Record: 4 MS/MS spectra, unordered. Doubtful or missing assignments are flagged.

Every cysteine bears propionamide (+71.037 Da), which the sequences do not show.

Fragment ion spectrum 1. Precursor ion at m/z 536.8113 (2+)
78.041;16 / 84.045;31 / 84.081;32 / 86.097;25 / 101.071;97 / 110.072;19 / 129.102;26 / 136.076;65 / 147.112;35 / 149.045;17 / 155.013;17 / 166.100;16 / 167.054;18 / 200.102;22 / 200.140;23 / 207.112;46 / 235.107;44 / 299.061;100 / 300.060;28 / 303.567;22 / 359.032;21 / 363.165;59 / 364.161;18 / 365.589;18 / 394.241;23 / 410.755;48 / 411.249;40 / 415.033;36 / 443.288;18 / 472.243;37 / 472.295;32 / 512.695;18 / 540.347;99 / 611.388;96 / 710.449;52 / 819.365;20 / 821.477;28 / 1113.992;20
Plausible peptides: {"YAQVAPPAKK": "almost certain"}
Ions assigned: {"imm Q-NH3": 84.045, "imm K-NH3": 84.081, "imm Q": 101.071, "y1-H2O": 129.102, "imm Y": 136.076, "y1": 147.112, "AQ internal": 200.102, "AK internal": 200.140, "a2": 207.112, "b2": 235.107, "b3": 363.165, "PPAK internal": 394.241, "y8-NH3^2+": 411.249, "y5": 540.347, "y6": 611.388, "y7": 710.449, "y8-NH3": 821.477}

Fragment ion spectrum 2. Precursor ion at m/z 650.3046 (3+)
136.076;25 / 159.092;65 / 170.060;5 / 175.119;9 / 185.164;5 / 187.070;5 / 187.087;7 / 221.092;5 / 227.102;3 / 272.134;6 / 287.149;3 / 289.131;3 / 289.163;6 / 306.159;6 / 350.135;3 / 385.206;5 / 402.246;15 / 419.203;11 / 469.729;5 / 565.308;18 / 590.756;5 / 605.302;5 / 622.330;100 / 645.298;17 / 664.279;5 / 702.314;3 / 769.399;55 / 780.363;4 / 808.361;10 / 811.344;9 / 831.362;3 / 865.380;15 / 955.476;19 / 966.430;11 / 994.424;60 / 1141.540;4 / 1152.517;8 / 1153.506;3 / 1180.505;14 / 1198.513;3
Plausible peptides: {"FRDPEYGEWFGYLNR": "almost certain"}
Ions assigned: {"imm Y": 136.076, "imm W": 159.092, "y1": 175.119, "GE internal": 187.070, "YG internal": 221.092, "PE internal": 227.102, "y2-NH3": 272.134, "b2-NH3": 287.149, "y2": 289.163, "EYG internal": 350.135, "y6^2+": 385.206, "y3": 402.246, "b3": 419.203, "y7-NH3^2+": 469.729, "y4": 565.308, "b9^2+": 590.756, "y5-NH3": 605.302, "y5": 622.330, "b5": 645.298, "y6": 769.399, "a6": 780.363, "b6": 808.361, "b7": 865.380, "y7": 955.476, "a8": 966.430, "b8": 994.424, "y9": 1141.540, "a9": 1152.517, "b9": 1180.505}

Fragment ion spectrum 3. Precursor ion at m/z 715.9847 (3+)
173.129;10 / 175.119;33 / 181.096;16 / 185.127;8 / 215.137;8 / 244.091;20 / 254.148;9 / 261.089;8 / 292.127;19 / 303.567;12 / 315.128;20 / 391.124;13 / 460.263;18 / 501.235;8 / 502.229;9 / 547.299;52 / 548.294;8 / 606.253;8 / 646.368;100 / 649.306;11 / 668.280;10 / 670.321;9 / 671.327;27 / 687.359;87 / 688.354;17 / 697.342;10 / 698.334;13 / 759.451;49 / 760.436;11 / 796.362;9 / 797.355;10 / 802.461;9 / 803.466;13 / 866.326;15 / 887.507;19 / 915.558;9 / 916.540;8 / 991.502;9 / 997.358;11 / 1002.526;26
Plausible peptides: {"YQNEAMEMM[+15.9949]DQIVSWVR": "more likely than not", "YQNEAMEM[+15.9949]MDQIVSWVR": "less likely", "YQNEAM[+15.9949]EMMDQIVSWVR": "less likely"}
These differ only in where the modification sits.
Ions assigned, taking the likeliest candidate: {"y1": 175.119, "NE internal": 244.091, "ME internal": 261.089, "b2": 292.127, "NEA internal": 315.128, "M[+15.9949]DQ internal": 391.124, "y3": 460.263, "y4": 547.299, "b5": 606.253, "y5": 646.368, "y6": 759.451, "y13-H2O^2+": 797.355, "b7": 866.326, "y7": 887.507, "b8": 997.358, "y8": 1002.526}

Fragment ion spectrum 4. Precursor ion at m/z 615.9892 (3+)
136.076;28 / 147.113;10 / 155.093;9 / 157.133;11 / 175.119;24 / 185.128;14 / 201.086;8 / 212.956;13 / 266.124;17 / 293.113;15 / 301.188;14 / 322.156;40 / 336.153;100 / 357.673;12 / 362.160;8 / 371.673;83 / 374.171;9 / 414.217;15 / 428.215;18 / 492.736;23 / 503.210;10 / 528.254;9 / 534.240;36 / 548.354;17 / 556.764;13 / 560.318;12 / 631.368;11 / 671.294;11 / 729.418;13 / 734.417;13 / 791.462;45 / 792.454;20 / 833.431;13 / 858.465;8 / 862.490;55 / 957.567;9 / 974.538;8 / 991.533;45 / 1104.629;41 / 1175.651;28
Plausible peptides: {"HQNPGHALEAGWFLLR": "almost certain"}
Ions assigned: {"AL-CO internal": 157.133, "y1": 175.119, "AL internal": 185.128, "EA internal": 201.086, "b2": 266.124, "b6^2+": 336.153, "b3-H2O": 362.160, "b7^2+": 371.673, "b8^2+": 428.215, "b9^2+": 492.736, "b10^2+": 528.254, "b5": 534.240, "y4": 548.354, "b11^2+": 556.764, "WFLL internal": 560.318, "b6": 671.294, "y6": 791.462, "y7": 862.490, "y8": 991.533, "y10": 1175.651}

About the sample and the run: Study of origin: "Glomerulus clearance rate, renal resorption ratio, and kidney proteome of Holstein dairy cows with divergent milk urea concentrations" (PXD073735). The sample is from Bos taurus. The sample: strain: German Holstein; material: kidney cortex and medulla; medium: total mixed ration, 15% crude protein. Proteolysis was carried out with trypsin. Spectra from Q Exactive HF.